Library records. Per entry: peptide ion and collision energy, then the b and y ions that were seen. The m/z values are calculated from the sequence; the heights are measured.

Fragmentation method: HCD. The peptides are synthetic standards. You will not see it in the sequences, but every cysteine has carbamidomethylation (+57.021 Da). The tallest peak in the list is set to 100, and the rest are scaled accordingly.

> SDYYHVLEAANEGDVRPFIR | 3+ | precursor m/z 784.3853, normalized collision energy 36
175.119, 40 [y1]
203.066, 8 [b2]
266.666, 1 [y4++]
288.203, 3 [y2]
344.716, 1 [y5++]
366.130, 25 [b3]
394.250, 100 [y6++]
451.764, 1 [y7++]
480.275, 15 [y8++]
529.193, 3 [b4]
532.324, 38 [y4]
544.796, 2 [y9++]
601.817, 4 [y10++]
637.336, 8 [y11++]
666.252, 33 [b5]
672.855, 31 [y12++]
737.376, 30 [y13++]
765.320, 15 [b6]
787.494, 24 [y6]
793.918, 90 [y14++]
843.452, 56 [y15++]
878.404, 5 [b7]
902.521, 1 [y7]
911.982, 24 [y16++]
959.542, 3 [y8]
993.513, 7 [y17++]
1007.447, 3 [b8]
1078.484, 2 [b9]
1088.585, 1 [y9]
1149.521, 1 [b10]
1202.628, 1 [y10]
1273.665, 1 [y11]
1344.702, 1 [y12]
1473.745, 1 [y13]

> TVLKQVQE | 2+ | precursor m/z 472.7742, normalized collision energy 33
148.060, 41 [y1]
201.123, 100 [b2]
276.119, 19 [y2]
314.207, 8 [b3]
335.218, 3 [b6++]
375.187, 5 [y3]
442.302, 9 [b4]
503.246, 12 [y4]
570.361, 34 [b5]
631.341, 36 [y5]
669.429, 29 [b6]
744.425, 93 [y6]
797.488, 3 [b7]
843.493, 3 [y7]

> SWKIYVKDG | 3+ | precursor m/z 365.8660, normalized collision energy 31
191.066, 15 [y2]
209.618, 2 [y4++]
274.119, 17 [b2]
319.161, 100 [y3]
402.214, 8 [b3]
411.740, 27 [y7++]
418.230, 43 [y4]
504.779, 9 [y8++]
515.298, 16 [b4]
581.293, 38 [y5]
678.361, 3 [b5]
694.377, 29 [y6]
822.472, 10 [y7]

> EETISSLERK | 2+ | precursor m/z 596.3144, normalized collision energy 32
147.113, 3 [y1]
259.092, 18 [b2]
303.214, 9 [y2]
360.140, 15 [b3]
360.206, 5 [y6++]
416.748, 5 [y7++]
432.257, 6 [y3]
467.272, 15 [y8++]
531.793, 4 [y9++]
545.341, 8 [y4]
632.373, 26 [y5]
719.405, 100 [y6]
832.489, 22 [y7]
933.536, 28 [y8]
1045.516, 2 [b9]
1062.579, 1 [y9]

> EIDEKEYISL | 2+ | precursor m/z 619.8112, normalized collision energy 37
132.102, 65 [y1]
219.134, 100 [y2]
243.134, 8 [b2]
358.161, 5 [b3]
487.203, 4 [b4]
615.298, 9 [b5]
744.341, 17 [b6]
752.419, 3 [y6]
881.461, 3 [y7]
907.404, 14 [b7]
996.488, 5 [y8]

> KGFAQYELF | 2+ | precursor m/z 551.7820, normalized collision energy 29
166.086, 100 [y1]
279.170, 35 [y2]
333.192, 3 [b3]
348.179, 2 [b6++]
404.229, 4 [b4]
408.213, 2 [y3]
412.701, 12 [b7++]
469.243, 2 [b8++]
532.288, 21 [b5]
571.276, 2 [y4]
695.351, 17 [b6]
699.335, 1 [y5]
770.372, 2 [y6]
824.394, 97 [b7]
937.478, 83 [b8]